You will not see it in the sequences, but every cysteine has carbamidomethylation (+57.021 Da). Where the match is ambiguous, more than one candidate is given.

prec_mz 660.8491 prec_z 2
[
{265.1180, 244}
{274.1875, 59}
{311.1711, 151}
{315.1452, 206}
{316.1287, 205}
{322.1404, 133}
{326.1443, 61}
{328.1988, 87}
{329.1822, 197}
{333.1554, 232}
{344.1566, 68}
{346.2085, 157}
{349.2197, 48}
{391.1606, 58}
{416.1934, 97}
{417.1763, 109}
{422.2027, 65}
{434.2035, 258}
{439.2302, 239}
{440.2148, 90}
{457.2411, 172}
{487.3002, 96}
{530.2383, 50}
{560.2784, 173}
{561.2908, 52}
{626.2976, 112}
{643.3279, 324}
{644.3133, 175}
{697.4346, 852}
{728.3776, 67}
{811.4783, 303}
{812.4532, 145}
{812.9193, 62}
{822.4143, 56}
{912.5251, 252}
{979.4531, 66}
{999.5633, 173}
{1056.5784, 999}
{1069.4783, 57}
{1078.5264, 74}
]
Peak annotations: 274.1875 -> y2 | 487.3002 -> y4 | 697.4346 -> y6 | 349.2197 -> y6++ | 811.4783 -> y7 | 912.5251 -> y8 | 999.5633 -> y9 | 1056.5784 -> y10 | 265.1180 -> b2 | 322.1404 -> b3 | 391.1606 -> b4-H2O | 439.2302 -> internal NPIN
Interpretation: TYGSTNPINVVR [0.99]
Mods: none
Calculated mass: 1319.6834 Da
Precursor error: +0.2 ppm
Matched intensity: 49%
Neutral mass: 1319.684 Da
Order not shown by the fragments: T1-Y2, P7-I8, N9-V10, V11-R12

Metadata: Protein digestion was performed with trypsin. Instrument and fragmentation method: Orbitrap Exploris 480, HCD.